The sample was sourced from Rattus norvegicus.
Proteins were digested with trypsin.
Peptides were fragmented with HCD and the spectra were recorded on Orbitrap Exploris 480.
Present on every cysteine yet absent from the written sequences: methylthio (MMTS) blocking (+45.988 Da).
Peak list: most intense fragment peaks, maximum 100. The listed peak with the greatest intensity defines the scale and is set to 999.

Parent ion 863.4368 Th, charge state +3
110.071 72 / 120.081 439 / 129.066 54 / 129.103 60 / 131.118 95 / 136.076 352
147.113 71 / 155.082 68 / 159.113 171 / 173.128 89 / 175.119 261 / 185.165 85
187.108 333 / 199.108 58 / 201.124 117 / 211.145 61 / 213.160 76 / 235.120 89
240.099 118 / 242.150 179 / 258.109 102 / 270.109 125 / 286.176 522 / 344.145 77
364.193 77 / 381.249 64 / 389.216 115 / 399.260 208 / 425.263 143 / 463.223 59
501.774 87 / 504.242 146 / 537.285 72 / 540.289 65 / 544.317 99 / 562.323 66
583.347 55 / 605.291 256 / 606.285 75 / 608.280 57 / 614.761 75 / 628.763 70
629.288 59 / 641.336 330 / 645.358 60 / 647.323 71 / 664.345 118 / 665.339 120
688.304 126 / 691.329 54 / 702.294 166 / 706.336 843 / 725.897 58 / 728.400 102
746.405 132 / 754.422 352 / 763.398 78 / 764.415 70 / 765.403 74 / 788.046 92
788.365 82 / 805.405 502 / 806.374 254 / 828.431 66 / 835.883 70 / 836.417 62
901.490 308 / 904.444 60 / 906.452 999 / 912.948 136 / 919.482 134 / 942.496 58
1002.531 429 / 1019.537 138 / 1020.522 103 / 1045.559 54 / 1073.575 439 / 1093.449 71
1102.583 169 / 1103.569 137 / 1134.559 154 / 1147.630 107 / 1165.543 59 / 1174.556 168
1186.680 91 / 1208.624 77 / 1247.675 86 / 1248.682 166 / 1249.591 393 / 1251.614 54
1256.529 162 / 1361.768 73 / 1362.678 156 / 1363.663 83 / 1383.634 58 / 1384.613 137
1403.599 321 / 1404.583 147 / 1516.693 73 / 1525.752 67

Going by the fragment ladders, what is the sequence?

Since the precursor at m/z 863.4368 has charge 3+, its neutral mass is 2587.289 Da.

The y ions, taken from the C-terminus, build up from water plus a proton (19.018):
y1 175.119: +156.101 = R
y3 389.216: +214.097 = a gap that may be D + V (this step gives no order)
y4 504.242: +115.026 = D
y5 605.291: +101.049 = T
y6 706.336: +101.045 = T
y7 805.405: +99.069 = V
y8 906.452: +101.047 = T
y9 1019.537: +113.085 = L/I
y10 1134.559: +115.022 = D
y11 1249.591: +115.032 = D
y12 1362.678: +113.087 = L/I
y13 1525.752: +163.074 = Y
From the last y ion up to MH+: 1062.54 = a gap, left open

b ions in order from the N-terminus, measured from a proton (1.007):
b2 187.108: +186.101 = a gap that may be S + V (this step gives no order)
b3 286.176: +99.068 = V
b4 399.260: +113.084 = L/I
b5 562.323: +163.063 = Y
b7 764.415: +202.092 = a gap that may be A + M, or T + T (this step gives no order)

Across the two ladders, b 764.415 to the complement of y 1525.752: 299.14 = a gap, left open

Sequence with mass gaps: [186.101 Da]VLY[202.092 Da][299.14 Da]YLDDLTVTTD[214.097 Da]R. Read L as L or I.

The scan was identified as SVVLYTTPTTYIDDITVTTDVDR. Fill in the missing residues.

186.101 Da is SV, whose residues add up to 186.100.
202.092 Da is TT, whose residues add up to 202.095.
299.14 Da is PTT, whose residues add up to 299.148.
214.097 Da is VD, whose residues add up to 214.095.
The peptide's calculated mass is 2587.290 Da.

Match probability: 99%
Peaks accounted for: y(1) +R = 175.119, y(3) +VD = 389.216, y(4) +D = 504.242, y(5) +T = 605.291, y(6) +T = 706.336, y(7) +V = 805.405, y(8) +T = 906.452, y(9) +I = 1019.537, y(10) +D = 1134.559, y(11) +D = 1249.591, y(12) +I = 1362.678, y(13) +Y = 1525.752, y(16)^2 +PTT = 912.948, b(2) +SV = 187.108, b(3) +V = 286.176, b(4) +L = 399.260, b(5) +Y = 562.323, b(7) +TT = 764.415, b(4)-H2O = 381.249, b(5)-H2O = 544.317, b(6)-H2O = 645.358, b(7)-H2O = 746.405, b(10)-H2O = 1045.559, b(11)-H2O = 1208.624, a(2) = 159.113, int(TV-CO) = 173.128, int(VL-CO) = 185.165, int(TP) = 199.108, int(TV) = 201.124, int(VL) = 213.160, int(IDD) = 344.145, int(PTTYID) = 691.329, Y immonium = 136.076